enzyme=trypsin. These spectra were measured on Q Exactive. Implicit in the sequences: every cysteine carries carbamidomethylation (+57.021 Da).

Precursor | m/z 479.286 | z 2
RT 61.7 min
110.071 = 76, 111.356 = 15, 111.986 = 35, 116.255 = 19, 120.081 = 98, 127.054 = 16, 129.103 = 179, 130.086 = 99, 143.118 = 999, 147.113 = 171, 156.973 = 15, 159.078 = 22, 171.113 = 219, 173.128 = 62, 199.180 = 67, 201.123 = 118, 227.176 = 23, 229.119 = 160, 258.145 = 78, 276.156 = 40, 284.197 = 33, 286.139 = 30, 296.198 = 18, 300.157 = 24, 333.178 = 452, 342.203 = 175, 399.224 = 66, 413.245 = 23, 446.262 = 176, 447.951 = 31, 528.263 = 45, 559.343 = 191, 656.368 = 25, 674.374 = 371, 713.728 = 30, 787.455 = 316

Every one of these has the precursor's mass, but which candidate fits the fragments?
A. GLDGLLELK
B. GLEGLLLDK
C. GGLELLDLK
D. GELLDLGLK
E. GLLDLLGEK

GLLDLLGEK (E). Matched ions (b and y): 4 for A, 4 for B, 1 for C, 4 for D and 10 for E.

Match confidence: confident
Peaks accounted for: 129.103 y1-H2O, 130.086 y1-NH3, 143.118 a2, 147.113 y1, 171.113 b2, 199.180 int(LL-CO), 201.123 int(LD-CO), 227.176 int(LL), 229.119 int(LD), 258.145 y2-H2O, 276.156 y2, 284.197 b3, 300.157 int(LGE), 333.178 y3, 342.203 int(LLD), 399.224 b4, 446.262 y4, 559.343 y5, 656.368 y6-H2O, 674.374 y6, 787.455 y7